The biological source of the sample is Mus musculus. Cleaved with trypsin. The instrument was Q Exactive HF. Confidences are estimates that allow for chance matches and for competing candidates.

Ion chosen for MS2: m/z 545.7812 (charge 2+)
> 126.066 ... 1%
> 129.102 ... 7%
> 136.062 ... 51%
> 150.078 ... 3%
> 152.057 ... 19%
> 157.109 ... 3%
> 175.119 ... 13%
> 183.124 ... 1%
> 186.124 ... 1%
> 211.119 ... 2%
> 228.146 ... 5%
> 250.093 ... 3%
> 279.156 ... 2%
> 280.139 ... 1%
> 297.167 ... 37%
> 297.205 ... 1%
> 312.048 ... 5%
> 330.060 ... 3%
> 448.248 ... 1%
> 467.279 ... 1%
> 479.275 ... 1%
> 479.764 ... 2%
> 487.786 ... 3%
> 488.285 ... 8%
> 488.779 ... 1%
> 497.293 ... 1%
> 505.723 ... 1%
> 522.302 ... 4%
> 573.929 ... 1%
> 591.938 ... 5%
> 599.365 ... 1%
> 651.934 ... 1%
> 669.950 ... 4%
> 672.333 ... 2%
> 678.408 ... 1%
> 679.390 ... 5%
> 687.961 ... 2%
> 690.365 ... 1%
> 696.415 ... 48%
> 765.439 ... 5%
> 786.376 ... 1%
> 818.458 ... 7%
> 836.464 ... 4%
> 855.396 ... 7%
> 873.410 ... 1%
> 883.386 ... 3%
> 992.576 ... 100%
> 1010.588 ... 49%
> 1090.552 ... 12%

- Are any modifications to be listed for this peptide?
  Yes, namely phosphorylation on S3.

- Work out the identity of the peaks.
  175.119	y1
599.365	y6
696.415	y7
228.146	b2
157.109	y1-H2O
679.390	y7-NH3
765.439	y8-H3PO4
836.464	y9-H3PO4
211.119	b2-NH3
297.167	b3-H3PO4
690.365	b8-H3PO4
818.458	b9-H3PO4
1090.552	p
522.302	int(PPAAGK)

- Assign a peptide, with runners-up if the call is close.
  RAS(ph)PPAAGKR
Estimated probability: 99%

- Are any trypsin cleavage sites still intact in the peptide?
  The enzyme failed to cut after R1 and K9, giving a count of 2.

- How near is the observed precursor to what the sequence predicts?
  The m/z should be 545.7795 in theory, so the error is +3.1 ppm.

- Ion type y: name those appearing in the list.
  y1, y6 and y7.

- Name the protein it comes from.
  La-related protein 4B (Larp4b, Q6A0A2), residues 719 to 728.